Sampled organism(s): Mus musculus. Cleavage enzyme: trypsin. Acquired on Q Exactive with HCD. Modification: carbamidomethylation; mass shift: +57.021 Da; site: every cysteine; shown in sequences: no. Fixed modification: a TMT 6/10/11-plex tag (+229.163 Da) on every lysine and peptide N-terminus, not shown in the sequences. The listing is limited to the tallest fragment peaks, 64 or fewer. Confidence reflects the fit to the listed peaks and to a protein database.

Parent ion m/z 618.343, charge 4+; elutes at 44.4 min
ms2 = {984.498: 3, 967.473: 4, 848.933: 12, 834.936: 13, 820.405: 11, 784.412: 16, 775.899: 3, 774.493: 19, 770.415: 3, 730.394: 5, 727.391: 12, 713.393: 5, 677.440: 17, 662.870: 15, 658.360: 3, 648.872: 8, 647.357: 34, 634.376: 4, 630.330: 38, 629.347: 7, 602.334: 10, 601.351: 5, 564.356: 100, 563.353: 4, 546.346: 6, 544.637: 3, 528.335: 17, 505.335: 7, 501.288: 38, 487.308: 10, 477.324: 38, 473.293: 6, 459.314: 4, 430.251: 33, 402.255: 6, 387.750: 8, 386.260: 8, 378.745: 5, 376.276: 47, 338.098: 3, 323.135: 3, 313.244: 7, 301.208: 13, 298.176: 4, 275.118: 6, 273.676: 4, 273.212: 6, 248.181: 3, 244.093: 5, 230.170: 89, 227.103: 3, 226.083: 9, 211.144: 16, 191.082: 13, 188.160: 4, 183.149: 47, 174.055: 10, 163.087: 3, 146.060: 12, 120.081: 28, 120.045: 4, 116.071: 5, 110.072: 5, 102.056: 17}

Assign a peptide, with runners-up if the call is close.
{"AEAEW[Trp->Kynurenin]FKENEPLSTK": "90%"}

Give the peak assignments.
imm. E at 102.06, imm. F at 120.08, internal-PL-CO at 183.15, internal-PL at 211.14, internal-EN-H2O at 226.08, internal-EP at 227.10, intact tag at 230.17, internal-EN at 244.09, a1 at 273.21, y3-H2O++ at 273.68, internal-PLS at 298.18, b1 at 301.21, y1 at 376.28, y5-H2O++ at 378.75, y5++ at 387.75, a2 at 402.26, b2 at 430.25, y2-H2O at 459.31, a3 at 473.29, y2 at 477.32, internal-KE at 487.31, b3 at 501.29, internal-FK at 505.34, y3-H2O at 546.35, y3 at 564.36, internal-KEN at 601.35, a4 at 602.33, b4 at 630.33, internal-FKE at 634.38, b7++ at 662.87, y4 at 677.44, b8++ at 727.39, internal-KENE at 730.39, y5 at 774.49, b9-NH3++ at 775.90, b9++ at 784.41, b5 at 820.41, b10++ at 848.93, b6 at 967.47

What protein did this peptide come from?
Titin (Ttn, A2ASS6), residues 14818 to 14832.